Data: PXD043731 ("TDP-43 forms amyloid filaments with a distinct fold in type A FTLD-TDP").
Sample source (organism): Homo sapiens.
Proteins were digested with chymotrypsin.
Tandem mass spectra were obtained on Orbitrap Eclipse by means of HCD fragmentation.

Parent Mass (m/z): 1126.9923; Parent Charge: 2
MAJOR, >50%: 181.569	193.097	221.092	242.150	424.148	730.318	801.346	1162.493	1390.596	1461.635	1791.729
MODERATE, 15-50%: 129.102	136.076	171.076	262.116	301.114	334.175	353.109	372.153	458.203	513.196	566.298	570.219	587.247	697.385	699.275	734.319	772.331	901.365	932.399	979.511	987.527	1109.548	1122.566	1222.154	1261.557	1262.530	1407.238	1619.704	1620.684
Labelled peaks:
  262.116 y(2)
  730.318 y(6)
  801.346 y(7)
  932.399 y(8)
  1162.493 y(10)
  1261.557 y(11)
  1390.596 y(12)
  1461.635 y(13)
  1619.704 y(15)
  1791.729 y(17)
  221.092 b(2)
  334.175 b(3)
  193.097 a(2)
  242.150 int IQ
  301.114 int QGD
  136.076 imm Y
Rank 1: GYIQGDSAAEVTEMAHTETGW (confidence 99%)
Modified residues: none | Chemical formula: C96H141N25O36S | Error: +0.4 ppm | Backbone bonds with an ion: 12 of 20 | Protein: PHD finger protein 24 (PHF24, Q9UPV7) | Peptide ends: one end was not made by the enzyme